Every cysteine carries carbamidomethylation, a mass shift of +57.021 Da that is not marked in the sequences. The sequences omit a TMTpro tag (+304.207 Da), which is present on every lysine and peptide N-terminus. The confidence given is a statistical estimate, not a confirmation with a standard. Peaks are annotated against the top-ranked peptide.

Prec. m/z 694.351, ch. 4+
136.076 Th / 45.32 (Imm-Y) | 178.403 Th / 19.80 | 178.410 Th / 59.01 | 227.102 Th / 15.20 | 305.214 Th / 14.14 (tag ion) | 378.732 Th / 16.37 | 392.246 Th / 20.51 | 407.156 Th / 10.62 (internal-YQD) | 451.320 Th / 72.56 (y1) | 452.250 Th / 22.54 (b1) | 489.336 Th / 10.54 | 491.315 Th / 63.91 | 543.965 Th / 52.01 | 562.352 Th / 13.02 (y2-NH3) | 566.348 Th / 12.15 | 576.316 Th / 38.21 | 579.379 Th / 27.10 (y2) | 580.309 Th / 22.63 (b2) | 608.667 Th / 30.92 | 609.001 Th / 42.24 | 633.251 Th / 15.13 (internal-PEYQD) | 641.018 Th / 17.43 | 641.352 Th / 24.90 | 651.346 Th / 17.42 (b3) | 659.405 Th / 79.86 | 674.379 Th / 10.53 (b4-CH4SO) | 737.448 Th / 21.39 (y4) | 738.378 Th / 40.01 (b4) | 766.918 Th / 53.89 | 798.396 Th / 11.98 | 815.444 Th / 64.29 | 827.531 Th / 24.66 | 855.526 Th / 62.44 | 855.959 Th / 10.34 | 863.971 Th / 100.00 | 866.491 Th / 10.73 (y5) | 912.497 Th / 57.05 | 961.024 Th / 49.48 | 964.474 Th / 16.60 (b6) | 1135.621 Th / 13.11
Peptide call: M[Oxidation]QASPEYQDYVYLEGTQK
Match confidence: confident
Next best: n/a
Modified residues: oxidation on M1
Matched intensity: 27%
Bond coverage: 9 of 17
Protein: Rho GTPase-activating protein 35 (ARHGAP35, Q9NRY4)
Observed mass: 2773.375 Da
Residues whose order the peaks leave open: P5-E6, Y7-L13, G15-T16

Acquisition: Sample source (organism): Homo sapiens. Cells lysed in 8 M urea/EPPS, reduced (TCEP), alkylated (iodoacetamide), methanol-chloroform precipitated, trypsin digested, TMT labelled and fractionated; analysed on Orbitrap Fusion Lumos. Peptides were generated by digestion with trypsin. Instrument and fragmentation method: Orbitrap Fusion Lumos, HCD.